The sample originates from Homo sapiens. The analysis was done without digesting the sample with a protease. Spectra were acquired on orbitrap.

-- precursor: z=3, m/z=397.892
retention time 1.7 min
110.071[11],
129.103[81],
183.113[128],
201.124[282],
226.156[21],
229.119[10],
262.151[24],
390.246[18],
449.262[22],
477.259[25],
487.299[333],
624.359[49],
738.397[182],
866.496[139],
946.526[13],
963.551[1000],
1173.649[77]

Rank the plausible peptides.
- EVPKNHPKSR 99%

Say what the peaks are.
- imm H, 110.071
- a_2, 201.124
- int(PK), 226.156
- b_2, 229.119
- y_2, 262.151
- y_3, 390.246
- int(PKNH), 477.259
- y_4, 487.299
- y_5, 624.359
- y_6, 738.397
- y_7, 866.496
- y_8-NH3, 946.526
- y_8, 963.551

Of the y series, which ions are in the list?
y2, y3, y4, y5, y6, y7 and y8.

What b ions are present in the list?
b2.